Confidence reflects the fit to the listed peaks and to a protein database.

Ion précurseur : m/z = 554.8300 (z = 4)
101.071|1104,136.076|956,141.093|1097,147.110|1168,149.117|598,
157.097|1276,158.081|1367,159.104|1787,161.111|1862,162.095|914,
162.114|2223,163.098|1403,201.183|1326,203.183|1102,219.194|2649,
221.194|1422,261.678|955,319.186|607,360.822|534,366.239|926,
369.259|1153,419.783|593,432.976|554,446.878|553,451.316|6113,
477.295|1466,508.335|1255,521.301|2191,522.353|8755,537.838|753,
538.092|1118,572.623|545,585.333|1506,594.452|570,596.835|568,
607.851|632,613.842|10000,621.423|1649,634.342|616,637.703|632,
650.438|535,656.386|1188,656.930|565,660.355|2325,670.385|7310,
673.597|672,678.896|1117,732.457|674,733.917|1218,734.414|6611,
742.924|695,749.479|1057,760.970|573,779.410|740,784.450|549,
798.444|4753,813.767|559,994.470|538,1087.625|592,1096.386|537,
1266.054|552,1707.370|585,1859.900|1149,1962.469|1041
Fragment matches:
  451.32 y1
  522.35 y2
  261.68 y2(2+)
  621.42 y3
  749.48 y4
  369.26 b1(2+)
  419.78 b2(2+)
  477.30 b3(2+)
  585.33 b5(2+)
  613.84 b6(2+)
  670.39 b7(2+)
  734.41 b8(2+)
  798.44 b9(2+)
  732.46 y4-NH3
  101.07 Q immonium
Leading candidate: [+304.2054]-K[+304.2054]TDTDGLQQVAK[+304.2054]
Confidence in the match: 99%
Modified residues: an iTRAQ 8-plex tag on the N-terminus, an iTRAQ 8-plex tag on K1 and an iTRAQ 8-plex tag on K12
Theoretical neutral mass: 2215.2940 Da
Backbone bonds with an ion: 10 of 11
Measured neutral mass: 2215.291 Da

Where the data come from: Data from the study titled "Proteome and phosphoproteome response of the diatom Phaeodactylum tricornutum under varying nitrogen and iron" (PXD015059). This sample is of Phaeodactylum tricornutum origin. Sample details: material: cells; fraction: fraction 1. Which instrument? LTQ Orbitrap Velos.